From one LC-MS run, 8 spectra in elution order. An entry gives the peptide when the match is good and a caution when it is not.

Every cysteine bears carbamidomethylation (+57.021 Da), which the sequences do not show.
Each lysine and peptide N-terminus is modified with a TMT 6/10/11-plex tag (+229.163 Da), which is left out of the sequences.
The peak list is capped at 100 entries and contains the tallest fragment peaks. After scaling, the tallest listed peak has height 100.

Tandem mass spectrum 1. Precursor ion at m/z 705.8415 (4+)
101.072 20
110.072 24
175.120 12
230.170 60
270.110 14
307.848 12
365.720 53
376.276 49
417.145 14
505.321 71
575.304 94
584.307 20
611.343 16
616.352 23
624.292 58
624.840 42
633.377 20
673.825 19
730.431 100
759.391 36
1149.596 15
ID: SNRHS[Phospho]IQDVPGDM[Oxidation]EQAPQEK, probability 0.60 or S[Phospho]NRHSIQDVPGDM[Oxidation]EQAPQEK, probability 0.30
Precursor neutral mass: 2819.337 Da
Peak identities for the first candidate: [(101.072, "immonium Q"), (110.072, "immonium H"), (230.170, "tag ion"), (270.110, "int(PGD)"), (365.720, "y4++"), (376.276, "y1+"), (417.145, "int(PGDM[Oxidation])"), (505.321, "y2+"), (575.304, "b8-H3PO4++"), (616.352, "y3-NH3+"), (624.292, "b8++"), (624.840, "b9-H3PO4++"), (633.377, "y3+"), (673.825, "b9++"), (730.431, "y4+"), (759.391, "b12-H3PO4++"), (1149.596, "b8-H3PO4+")]

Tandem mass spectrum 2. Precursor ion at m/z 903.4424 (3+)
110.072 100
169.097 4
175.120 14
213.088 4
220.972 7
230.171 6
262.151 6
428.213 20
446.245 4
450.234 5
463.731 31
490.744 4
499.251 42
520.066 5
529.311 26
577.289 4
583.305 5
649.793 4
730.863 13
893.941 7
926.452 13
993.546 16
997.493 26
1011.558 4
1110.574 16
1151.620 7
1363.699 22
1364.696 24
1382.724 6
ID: SEHTNGAALHPDASPAVAGS[Phospho]PAVSR, probability 0.60 or SEHTNGAALHPDAS[Phospho]PAVAGSPAVSR, probability 0.40
Precursor neutral mass: 2707.305 Da
Peak identities for the first candidate: [(110.072, "immonium H"), (169.097, "int(PA)"), (175.120, "y1+"), (213.088, "int(PD)"), (230.171, "tag ion"), (262.151, "y2+"), (428.213, "b6++"), (446.245, "b2+"), (463.731, "b7++"), (499.251, "b8++"), (529.311, "y5+"), (583.305, "b3+"), (926.452, "b7+"), (993.546, "y11-H3PO4+"), (997.493, "b8+"), (1110.574, "b9+"), (1151.620, "y13-H3PO4+"), (1363.699, "y15-H3PO4+"), (1364.696, "y15-H3PO4+ isotope")]

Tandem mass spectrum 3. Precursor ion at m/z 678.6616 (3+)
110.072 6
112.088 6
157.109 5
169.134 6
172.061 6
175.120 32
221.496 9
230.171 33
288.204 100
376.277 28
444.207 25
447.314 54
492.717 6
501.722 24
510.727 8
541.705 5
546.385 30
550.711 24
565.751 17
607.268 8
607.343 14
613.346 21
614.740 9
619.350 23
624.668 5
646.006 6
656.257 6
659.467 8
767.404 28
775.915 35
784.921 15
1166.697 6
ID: DRSDS[Phospho]DDQM[Oxidation]LVAK, probability 0.60 or DRS[Phospho]DSDDQM[Oxidation]LVAK, probability 0.40
Precursor neutral mass: 2032.963 Da
Peak identities for the first candidate: [(112.088, "immonium R-NH3"), (230.171, "tag ion"), (376.277, "y1+"), (444.207, "b6-H3PO4++"), (447.314, "y2+"), (501.722, "b7-H3PO4++"), (541.705, "b7-H2O++"), (546.385, "y3+"), (550.711, "b7++"), (565.751, "b8-H3PO4++"), (614.740, "b8++"), (646.006, "p-H3PO4+++"), (659.467, "y4+")]

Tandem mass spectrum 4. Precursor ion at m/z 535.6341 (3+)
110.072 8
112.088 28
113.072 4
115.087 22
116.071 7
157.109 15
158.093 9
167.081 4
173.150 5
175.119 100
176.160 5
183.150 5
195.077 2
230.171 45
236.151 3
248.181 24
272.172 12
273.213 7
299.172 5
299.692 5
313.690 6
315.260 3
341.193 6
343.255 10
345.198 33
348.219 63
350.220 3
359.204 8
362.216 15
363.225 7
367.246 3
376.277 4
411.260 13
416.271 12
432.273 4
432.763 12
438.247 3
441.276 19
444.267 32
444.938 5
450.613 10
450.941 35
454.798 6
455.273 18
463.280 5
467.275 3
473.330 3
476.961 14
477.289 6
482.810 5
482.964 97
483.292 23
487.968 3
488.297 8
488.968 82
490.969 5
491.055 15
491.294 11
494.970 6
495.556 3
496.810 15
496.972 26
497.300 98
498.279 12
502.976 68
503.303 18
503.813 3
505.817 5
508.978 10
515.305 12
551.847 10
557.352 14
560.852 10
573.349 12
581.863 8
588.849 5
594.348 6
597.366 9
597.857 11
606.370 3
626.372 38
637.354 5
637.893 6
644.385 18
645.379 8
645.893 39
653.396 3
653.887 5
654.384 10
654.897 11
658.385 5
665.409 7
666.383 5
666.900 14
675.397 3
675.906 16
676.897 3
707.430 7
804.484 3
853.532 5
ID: DVLS[Phospho]PLRPSRR, probability 0.98
Matched intensity: 42%
Backbone bonds with an ion: 6 of 10
Precursor neutral mass: 1603.880 Da
Peak identities: [(112.088, "immonium R-NH3"), (157.109, "y1-H2O+"), (158.093, "y1-NH3+"), (175.119, "y1+"), (230.171, "tag ion"), (341.193, "int(RPS)"), (345.198, "b1+"), (367.246, "int(PLR)"), (416.271, "a2+"), (432.273, "y7-H2O++"), (432.763, "y7-NH3++"), (441.276, "y7++"), (444.267, "b2+"), (496.810, "b7-H3PO4++"), (497.300, "y4-H2O+"), (498.279, "y4-NH3+"), (502.976, "p-H3PO4+++"), (515.305, "y4+"), (557.352, "b3+"), (581.863, "y10-H3PO4++"), (588.849, "b9-H3PO4++"), (626.372, "b4-H3PO4+"), (653.396, "y5-H2O+"), (654.384, "y5-NH3+"), (666.900, "b10-H3PO4++"), (707.430, "int(PLRPSR)")]

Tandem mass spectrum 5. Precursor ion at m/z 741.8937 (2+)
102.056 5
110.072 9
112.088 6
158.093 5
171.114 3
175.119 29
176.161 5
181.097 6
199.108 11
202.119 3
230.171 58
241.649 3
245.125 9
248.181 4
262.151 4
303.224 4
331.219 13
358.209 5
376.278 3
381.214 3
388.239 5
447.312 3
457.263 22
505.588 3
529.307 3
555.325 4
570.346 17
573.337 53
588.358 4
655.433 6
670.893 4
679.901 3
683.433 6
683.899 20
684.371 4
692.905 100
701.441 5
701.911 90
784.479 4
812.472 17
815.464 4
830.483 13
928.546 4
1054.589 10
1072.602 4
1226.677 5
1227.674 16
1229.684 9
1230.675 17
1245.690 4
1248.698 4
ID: TGS[Phospho]LIEPTISR, probability 0.99
Matched intensity: 62%
Backbone bonds with an ion: 7 of 10
Precursor neutral mass: 1481.773 Da
Peak identities: [(102.056, "immonium E"), (112.088, "immonium R-NH3"), (158.093, "y1-NH3+"), (171.114, "int(PT-CO)"), (175.119, "y1+"), (181.097, "int(PT-H2O)"), (199.108, "int(PT)"), (230.171, "tag ion"), (245.125, "y2-NH3+"), (262.151, "y2+"), (303.224, "a1+"), (331.219, "b1+"), (358.209, "y3-NH3+"), (388.239, "b2+"), (457.263, "b3-H3PO4+"), (555.325, "y5-H2O+"), (570.346, "b4-H3PO4+"), (573.337, "y5+"), (683.433, "b5-H3PO4+"), (684.371, "y6-H2O+"), (692.905, "p-H3PO4++"), (812.472, "b6-H3PO4+"), (815.464, "y7+"), (928.546, "y8+"), (1054.589, "y10-H3PO4+")]

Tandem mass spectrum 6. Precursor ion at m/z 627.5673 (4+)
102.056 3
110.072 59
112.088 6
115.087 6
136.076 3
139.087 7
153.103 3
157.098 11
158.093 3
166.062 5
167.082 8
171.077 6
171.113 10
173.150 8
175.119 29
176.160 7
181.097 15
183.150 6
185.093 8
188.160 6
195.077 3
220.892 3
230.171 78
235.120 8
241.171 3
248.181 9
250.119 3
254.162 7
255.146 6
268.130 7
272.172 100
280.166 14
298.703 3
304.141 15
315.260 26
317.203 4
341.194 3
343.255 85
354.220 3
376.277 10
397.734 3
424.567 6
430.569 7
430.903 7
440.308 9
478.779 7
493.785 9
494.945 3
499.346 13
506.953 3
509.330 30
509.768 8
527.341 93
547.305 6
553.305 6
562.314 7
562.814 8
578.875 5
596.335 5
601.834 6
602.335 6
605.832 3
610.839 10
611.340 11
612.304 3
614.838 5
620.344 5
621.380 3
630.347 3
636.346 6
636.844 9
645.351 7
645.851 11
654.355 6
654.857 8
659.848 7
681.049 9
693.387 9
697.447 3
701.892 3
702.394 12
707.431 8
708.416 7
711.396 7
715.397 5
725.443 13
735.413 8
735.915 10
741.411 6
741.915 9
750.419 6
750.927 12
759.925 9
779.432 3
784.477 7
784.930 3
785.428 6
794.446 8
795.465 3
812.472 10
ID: LPSPTSPLS[Phospho]PHSNKSS[Phospho]PR, probability 0.60 or LPSPTS[Phospho]PLSPHSNKSS[Phospho]PR, probability 0.20 or LPSPTSPLS[Phospho]PHS[Phospho]NKSSPR, probability 0.05
Precursor neutral mass: 2506.240 Da
Peak identities for the first candidate: [(110.072, "immonium H"), (112.088, "immonium R-NH3"), (157.098, "int(PS-CO)"), (158.093, "y1-NH3+"), (167.082, "int(PS-H2O)"), (175.119, "y1+"), (185.093, "int(PS)"), (230.171, "tag ion"), (235.120, "int(PH)"), (254.162, "y2-H2O+"), (255.146, "y2-NH3+"), (272.172, "y2+"), (315.260, "a1+"), (341.194, "y3-H3PO4+"), (343.255, "b1+"), (440.308, "b2+"), (493.785, "y7-H3PO4++"), (499.346, "a3+"), (509.330, "b3-H2O+"), (527.341, "b3+"), (562.314, "y8-H3PO4++"), (562.814, "y8-H3PO4++ isotope"), (610.839, "y9-H3PO4++"), (611.340, "y9-H3PO4++ isotope"), (697.447, "a5+"), (707.431, "b5-H2O+"), (725.443, "b5+"), (784.477, "a6+"), (812.472, "b6+")]

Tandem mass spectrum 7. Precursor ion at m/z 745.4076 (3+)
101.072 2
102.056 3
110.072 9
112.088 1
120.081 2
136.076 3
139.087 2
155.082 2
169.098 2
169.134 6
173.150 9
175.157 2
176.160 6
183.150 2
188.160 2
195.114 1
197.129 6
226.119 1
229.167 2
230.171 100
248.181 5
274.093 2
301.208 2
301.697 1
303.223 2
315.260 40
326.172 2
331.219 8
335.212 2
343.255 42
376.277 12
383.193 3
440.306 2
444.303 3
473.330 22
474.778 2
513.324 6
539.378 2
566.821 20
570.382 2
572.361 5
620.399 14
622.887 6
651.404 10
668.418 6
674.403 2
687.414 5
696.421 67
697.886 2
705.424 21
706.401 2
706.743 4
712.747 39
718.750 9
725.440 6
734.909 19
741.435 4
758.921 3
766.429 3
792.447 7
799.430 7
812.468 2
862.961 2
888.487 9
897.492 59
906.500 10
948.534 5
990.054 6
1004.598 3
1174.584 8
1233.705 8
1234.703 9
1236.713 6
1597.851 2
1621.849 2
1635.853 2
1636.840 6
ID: IPVEGPLS[Phospho]PSRGDFPK, probability 0.99
Matched intensity: 60%
Backbone bonds with an ion: 11 of 15
Precursor neutral mass: 2233.201 Da
Peak identities: [(102.056, "immonium E"), (112.088, "immonium R-NH3"), (120.081, "immonium F"), (155.082, "int(GP)"), (169.134, "int(PV-CO)"), (197.129, "int(PV)"), (230.171, "tag ion"), (315.260, "a1+"), (326.172, "int(PVE)"), (343.255, "b1+"), (376.277, "y1+"), (383.193, "int(PVEG)"), (440.306, "b2+"), (473.330, "y2+"), (474.778, "y6++"), (539.378, "b3+"), (566.821, "y8++"), (620.399, "y3+"), (668.418, "b4+"), (706.401, "y11-H3PO4++"), (712.747, "p-H3PO4+++"), (725.440, "b5+"), (734.909, "y12-H3PO4++"), (758.921, "b13-H3PO4++"), (792.447, "y5+"), (799.430, "y13-H3PO4++"), (897.492, "y15-H3PO4++"), (1004.598, "b8-H3PO4+"), (1597.851, "y13-H3PO4+")]

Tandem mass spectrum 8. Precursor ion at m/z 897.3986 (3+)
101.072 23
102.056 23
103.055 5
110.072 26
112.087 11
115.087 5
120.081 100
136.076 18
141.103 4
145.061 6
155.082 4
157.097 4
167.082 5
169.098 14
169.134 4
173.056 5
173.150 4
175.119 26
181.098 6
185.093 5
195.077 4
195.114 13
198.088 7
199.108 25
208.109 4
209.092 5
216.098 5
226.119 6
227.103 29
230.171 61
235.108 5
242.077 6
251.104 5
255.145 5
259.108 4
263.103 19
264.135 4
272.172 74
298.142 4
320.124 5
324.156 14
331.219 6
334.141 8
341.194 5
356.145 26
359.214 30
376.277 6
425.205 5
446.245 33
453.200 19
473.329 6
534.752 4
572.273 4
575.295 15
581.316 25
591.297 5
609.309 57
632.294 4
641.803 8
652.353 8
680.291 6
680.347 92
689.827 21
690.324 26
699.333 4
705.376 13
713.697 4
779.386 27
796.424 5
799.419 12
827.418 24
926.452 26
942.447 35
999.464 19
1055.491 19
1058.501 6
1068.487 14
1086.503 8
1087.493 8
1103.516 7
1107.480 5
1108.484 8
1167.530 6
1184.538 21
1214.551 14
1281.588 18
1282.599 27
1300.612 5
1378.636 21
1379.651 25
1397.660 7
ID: ESYAFDGSQPPEEFGFSFS[Phospho]PR, probability 0.95
Matched intensity: 82%
Backbone bonds with an ion: 11 of 20
Precursor neutral mass: 2689.174 Da
Peak identities: [(101.072, "immonium Q"), (102.056, "immonium E"), (112.087, "immonium R-NH3"), (120.081, "immonium F"), (136.076, "immonium Y"), (145.061, "int(GS)"), (173.056, "int(DG)"), (175.119, "y1+"), (195.114, "int(PP)"), (198.088, "int(SQ-H2O)"), (199.108, "int(PE-CO)"), (209.092, "int(PE-H2O)"), (216.098, "int(SQ)"), (226.119, "int(QP)"), (227.103, "int(PE)"), (230.171, "tag ion"), (235.108, "int(YA)"), (251.104, "int(SY)"), (255.145, "y2-NH3+"), (263.103, "int(FD)"), (272.172, "y2+"), (320.124, "int(FDG)"), (324.156, "int(PPE)"), (331.219, "a1+"), (334.141, "int(AFD)"), (341.194, "y3-H3PO4+"), (356.145, "int(PEE)"), (359.214, "b1+"), (446.245, "b2+"), (453.200, "int(PPEE)"), (575.295, "y5-H3PO4+"), (581.316, "a3+"), (591.297, "b3-H2O+"), (609.309, "b3+"), (652.353, "a4+"), (680.347, "b4+"), (689.827, "y12-H3PO4++"), (690.324, "y12-H3PO4++ isotope"), (779.386, "y7-H3PO4+"), (799.419, "a5+"), (827.418, "b5+"), (926.452, "y8-H3PO4+"), (942.447, "b6+"), (999.464, "b7+"), (1055.491, "y9-H3PO4+"), (1058.501, "a8+"), (1068.487, "b8-H2O+"), (1086.503, "b8+"), (1184.538, "y10-H3PO4+"), (1214.551, "b9+"), (1281.588, "y11-H3PO4+"), (1282.599, "y11-H3PO4+ isotope"), (1378.636, "y12-H3PO4+")]

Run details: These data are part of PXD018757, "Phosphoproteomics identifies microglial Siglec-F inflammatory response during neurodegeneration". Derived from Mus musculus. Conditions of this sample: method: TMT labelled, phosphopeptide enrichment, LC-MS/MS. Enzyme used for proteolysis: trypsin. Fragmentation = HCD.